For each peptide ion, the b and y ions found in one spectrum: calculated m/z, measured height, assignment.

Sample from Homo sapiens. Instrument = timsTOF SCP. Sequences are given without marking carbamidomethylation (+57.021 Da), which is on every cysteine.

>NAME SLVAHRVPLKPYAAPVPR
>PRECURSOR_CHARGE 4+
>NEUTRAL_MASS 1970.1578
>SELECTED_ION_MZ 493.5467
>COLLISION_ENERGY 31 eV
# mz	relative abundance	annotation
371.229	36	b(4)
435.745	82	y(8)^2
468.293	100	y(4)
499.793	85	y(9)^2
508.288	54	b(5)
539.330	25	y(5)
610.367	57	y(6)
664.389	56	b(6)
681.406	71	b(12)^2
732.446	40	y(13)^2
763.457	41	b(7)
773.430	38	y(7)
870.483	11	y(8)
//

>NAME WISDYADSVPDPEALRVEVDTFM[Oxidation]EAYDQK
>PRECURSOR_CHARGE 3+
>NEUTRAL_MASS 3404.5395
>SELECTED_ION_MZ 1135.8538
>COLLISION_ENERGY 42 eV
# mz	relative abundance	annotation
387.203	78	b(3)
665.293	58	b(5)
736.330	43	b(6)
753.341	100	y(6)
938.389	54	b(8)
1037.457	42	b(9)
1136.526	84	y(19)^2
1185.052	95	y(20)^2
1452.666	63	y(25)^2
//

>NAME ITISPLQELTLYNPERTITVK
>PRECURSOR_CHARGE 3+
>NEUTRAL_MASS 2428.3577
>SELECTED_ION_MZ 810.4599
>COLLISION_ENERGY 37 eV
# mz	relative abundance	annotation
328.223	60	b(3)
415.255	60	b(4)
460.313	33	y(4)
717.462	65	y(6)
902.994	100	y(15)^2
943.557	52	y(8)
959.536	14	y(16)^2
1008.062	54	y(17)^2
1051.578	76	y(18)^2
//

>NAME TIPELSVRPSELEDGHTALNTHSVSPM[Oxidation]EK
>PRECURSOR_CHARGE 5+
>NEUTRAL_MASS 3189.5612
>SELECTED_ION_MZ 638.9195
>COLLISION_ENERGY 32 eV
# mz	relative abundance	annotation
276.155	100	y(2)
520.244	65	y(4)
607.276	54	y(5)
629.808	92	y(11)^2
706.344	63	y(6)
715.851	97	y(13)^2
793.376	30	y(7)
930.435	47	y(8)
//

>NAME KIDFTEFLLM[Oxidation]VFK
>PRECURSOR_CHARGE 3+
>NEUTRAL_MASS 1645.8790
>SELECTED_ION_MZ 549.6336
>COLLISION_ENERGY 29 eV
# mz	relative abundance	annotation
294.181	62	y(2)
327.188	49	y(5)^2
357.213	35	b(3)
393.250	36	y(3)
504.282	25	b(4)
540.285	34	y(4)
554.308	26	b(9)^2
605.329	21	b(5)
653.369	90	y(5)
734.372	100	b(6)
766.453	30	y(6)
881.440	25	b(7)
913.522	29	y(7)
994.524	20	b(8)
1042.564	25	y(8)
1107.609	29	b(9)
1254.644	14	b(10)
//

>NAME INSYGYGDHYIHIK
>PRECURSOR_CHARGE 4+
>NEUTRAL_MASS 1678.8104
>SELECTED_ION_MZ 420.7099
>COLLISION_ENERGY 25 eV
# mz	relative abundance	annotation
260.197	23	y(2)
315.166	40	b(3)
397.256	75	y(3)
405.735	39	y(6)^2
463.248	45	y(7)^2
491.759	99	y(8)^2
510.340	100	y(4)
535.251	43	b(5)
573.291	39	y(9)^2
601.801	85	y(10)^2
673.403	27	y(5)
683.333	81	y(11)^2
810.462	36	y(6)
925.489	27	y(7)
//

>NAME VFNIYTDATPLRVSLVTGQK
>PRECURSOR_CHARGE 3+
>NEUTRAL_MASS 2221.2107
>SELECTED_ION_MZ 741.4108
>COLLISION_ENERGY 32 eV
# mz	relative abundance	annotation
247.144	71	b(2)
361.187	66	b(3)
474.271	60	b(4)
637.334	64	b(5)
649.893	97	y(12)^2
685.412	100	y(13)^2
742.925	82	y(14)^2
793.449	95	y(15)^2
853.409	55	b(7)
874.981	83	y(16)^2
931.523	9	y(17)^2
988.544	43	y(18)^2
1062.078	55	y(19)^2
1369.816	7	y(13)
//

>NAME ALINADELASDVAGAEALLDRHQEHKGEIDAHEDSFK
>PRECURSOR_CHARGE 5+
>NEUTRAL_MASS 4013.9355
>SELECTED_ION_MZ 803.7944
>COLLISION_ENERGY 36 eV
# mz	relative abundance	annotation
298.213	84	b(3)
381.213	69	y(3)
412.255	42	b(4)
417.193	100	y(7)^2
483.293	42	b(5)
496.240	27	y(4)
598.320	43	b(6)
727.362	23	b(7)
762.342	46	y(6)
833.379	30	y(7)
911.483	47	b(9)
1055.045	78	b(21)^2
1113.542	59	b(11)
1212.611	33	b(12)
//

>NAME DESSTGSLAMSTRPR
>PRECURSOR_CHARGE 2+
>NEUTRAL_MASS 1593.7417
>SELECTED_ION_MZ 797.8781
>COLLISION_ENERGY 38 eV
# mz	relative abundance	annotation
272.172	100	y(2)
428.273	55	y(3)
520.189	76	b(5)
616.353	71	y(5)
664.242	87	b(7)
848.363	96	b(9)
931.514	67	y(8)
1075.568	43	y(10)
1323.584	45	b(13)
//

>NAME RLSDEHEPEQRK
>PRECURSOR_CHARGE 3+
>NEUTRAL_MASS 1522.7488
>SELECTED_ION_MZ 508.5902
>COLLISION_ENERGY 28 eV
# mz	relative abundance	annotation
431.272	54	y(3)
434.201	100	b(7)^2
526.760	78	y(8)^2
560.315	71	y(4)
601.294	77	b(5)
657.368	62	y(5)
786.410	77	y(6)
867.396	60	b(7)
//

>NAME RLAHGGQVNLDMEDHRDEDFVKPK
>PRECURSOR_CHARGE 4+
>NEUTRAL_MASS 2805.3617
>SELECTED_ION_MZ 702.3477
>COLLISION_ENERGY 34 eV
# mz	relative abundance	annotation
244.166	46	y(2)
296.669	90	b(6)^2
360.699	97	b(7)^2
410.233	99	b(8)^2
581.310	29	b(11)^2
618.397	43	y(5)
635.831	80	y(10)^2
720.390	39	b(7)
768.865	100	b(14)^2
819.458	34	b(8)
823.386	60	y(13)^2
880.899	64	y(14)^2
937.441	67	y(15)^2
994.463	95	y(16)^2
//

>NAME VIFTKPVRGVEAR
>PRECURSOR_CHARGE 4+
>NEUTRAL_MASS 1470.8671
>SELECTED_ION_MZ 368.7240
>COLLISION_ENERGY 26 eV
# mz	relative abundance	annotation
246.156	38	y(2)
393.733	100	y(7)^2
442.259	74	y(8)^2
506.307	28	y(9)^2
531.289	60	y(5)
556.830	69	y(10)^2
630.365	73	y(11)^2
687.390	26	y(6)
883.511	56	y(8)
//

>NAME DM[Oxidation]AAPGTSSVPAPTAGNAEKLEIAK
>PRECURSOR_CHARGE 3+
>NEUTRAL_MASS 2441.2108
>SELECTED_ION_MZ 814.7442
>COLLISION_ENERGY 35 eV
# mz	relative abundance	annotation
263.070	64	b(2)
334.107	62	b(3)
405.144	67	b(4)
502.197	25	b(5)
536.803	59	y(10)^2
572.322	56	y(11)^2
660.266	36	b(7)
747.298	19	b(8)
755.417	55	y(15)^2
834.330	49	b(9)
891.983	45	y(18)^2
933.398	28	b(10)
935.436	11	b(20)^2
942.507	49	y(19)^2
971.018	30	y(20)^2
1019.544	100	y(21)^2
1055.063	41	y(22)^2
//